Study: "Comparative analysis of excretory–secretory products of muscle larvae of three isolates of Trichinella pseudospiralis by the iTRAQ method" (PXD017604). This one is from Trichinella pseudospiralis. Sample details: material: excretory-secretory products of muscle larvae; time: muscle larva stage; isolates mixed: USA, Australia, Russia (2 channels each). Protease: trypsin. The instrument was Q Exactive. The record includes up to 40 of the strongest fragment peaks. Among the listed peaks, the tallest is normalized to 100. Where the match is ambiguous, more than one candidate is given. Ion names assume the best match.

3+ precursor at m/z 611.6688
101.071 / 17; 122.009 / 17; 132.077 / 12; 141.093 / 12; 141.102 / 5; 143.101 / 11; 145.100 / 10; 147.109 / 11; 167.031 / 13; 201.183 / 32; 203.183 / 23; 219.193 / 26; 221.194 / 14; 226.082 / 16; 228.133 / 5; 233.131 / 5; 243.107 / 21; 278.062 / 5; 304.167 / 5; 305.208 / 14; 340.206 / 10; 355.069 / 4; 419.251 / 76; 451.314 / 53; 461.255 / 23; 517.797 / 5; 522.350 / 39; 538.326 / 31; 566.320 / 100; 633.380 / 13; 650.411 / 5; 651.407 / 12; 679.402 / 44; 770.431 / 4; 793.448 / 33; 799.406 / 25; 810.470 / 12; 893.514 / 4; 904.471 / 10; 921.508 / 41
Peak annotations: 451.31 [y1] | 522.35 [y2] | 650.41 [y3] | 799.41 [y4] | 419.25 [b1] | 566.32 [b2] | 679.40 [b3] | 793.45 [b4] | 921.51 [b5] | 633.38 [y3-17] | 904.47 [b5-17] | 538.33 [a2] | 651.41 [a3] | 893.51 [a5] | 228.13 [internal IN] | 243.11 [internal NQ] | 278.06 [internal C(+45.99)Q] | 101.07 [imm. Q] | 305.21 [intact tag]
Interpretation: (+304.21)-NFINQLC(+45.99)QAK(+304.21)
Posterior probability: 99%
Modified residues: an iTRAQ 8-plex tag on the N-terminus, methylthio (MMTS) blocking on C7 and an iTRAQ 8-plex tag on K10
Molecular formula: C66[13C]14H133N21[15N]2O21S2
Calculated monoisotopic mass: 1831.9898 Da
Explained intensity: 67%
Bond coverage: 9 of 9
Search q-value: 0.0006
Precursor neutral mass: 1831.985 Da